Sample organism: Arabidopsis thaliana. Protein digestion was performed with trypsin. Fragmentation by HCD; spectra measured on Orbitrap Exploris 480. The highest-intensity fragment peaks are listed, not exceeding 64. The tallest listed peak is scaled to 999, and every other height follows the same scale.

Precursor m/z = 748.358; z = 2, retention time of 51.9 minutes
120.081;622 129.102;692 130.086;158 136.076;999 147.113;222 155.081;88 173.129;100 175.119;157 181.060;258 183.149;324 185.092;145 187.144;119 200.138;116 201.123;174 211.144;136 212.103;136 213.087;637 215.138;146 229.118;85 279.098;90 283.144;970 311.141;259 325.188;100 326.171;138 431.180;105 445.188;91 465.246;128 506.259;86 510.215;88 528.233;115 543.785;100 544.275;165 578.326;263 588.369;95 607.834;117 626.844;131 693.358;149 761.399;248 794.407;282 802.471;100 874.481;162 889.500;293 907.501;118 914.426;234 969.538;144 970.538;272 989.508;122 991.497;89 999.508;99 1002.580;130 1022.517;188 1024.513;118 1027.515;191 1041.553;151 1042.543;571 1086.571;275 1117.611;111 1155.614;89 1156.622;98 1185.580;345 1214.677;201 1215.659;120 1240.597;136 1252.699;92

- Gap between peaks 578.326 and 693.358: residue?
  It works out to 115.032, which fits aspartate (D) (residue mass 115.027).

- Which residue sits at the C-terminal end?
  Lysine (K)

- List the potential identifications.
  YFYDITDLGNFK - 99%

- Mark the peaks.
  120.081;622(imm F) 129.102;692(y1-H2O) 130.086;158(y1-NH3) 136.076;999(imm Y) 147.113;222(y1) 155.081;88(unknown) 173.129;100(unknown) 175.119;157(unknown) 181.060;258(unknown) 183.149;324(unknown) 185.092;145(unknown) 187.144;119(unknown) 200.138;116(unknown) 201.123;174(unknown) 211.144;136(unknown) 212.103;136(unknown) 213.087;637(unknown) 215.138;146(unknown) 229.118;85(unknown) 279.098;90(unknown) 283.144;970(a2) 311.141;259(b2) 325.188;100(unknown) 326.171;138(unknown) 431.180;105(unknown) 445.188;91(unknown) 465.246;128(y4) 506.259;86(unknown) 510.215;88(unknown) 528.233;115(unknown) 543.785;100(unknown) 544.275;165(unknown) 578.326;263(y5) 588.369;95(unknown) 607.834;117(unknown) 626.844;131(unknown) 693.358;149(y6) 761.399;248(unknown) 794.407;282(y7) 802.471;100(unknown) 874.481;162(unknown) 889.500;293(unknown) 907.501;118(unknown) 914.426;234(unknown) 969.538;144(unknown) 970.538;272(unknown) 989.508;122(unknown) 991.497;89(unknown) 999.508;99(unknown) 1002.580;130(unknown) 1022.517;188(y9) 1024.513;118(unknown) 1027.515;191(unknown) 1041.553;151(unknown) 1042.543;571(unknown) 1086.571;275(unknown) 1117.611;111(unknown) 1155.614;89(unknown) 1156.622;98(unknown) 1185.580;345(y10) 1214.677;201(unknown) 1215.659;120(unknown) 1240.597;136(unknown) 1252.699;92(unknown)

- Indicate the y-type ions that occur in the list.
  y1, y4, y5, y6, y7, y9 and y10.

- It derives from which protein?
  3-isopropylmalate dehydratase large subunit, chloroplastic (IIL1, Q94AR8), residues 159 to 170 (shared; other genes: 2).

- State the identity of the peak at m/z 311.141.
  Assignment for m/z 311.141: b2, i.e. the first 2 residues (YF), charge 1+.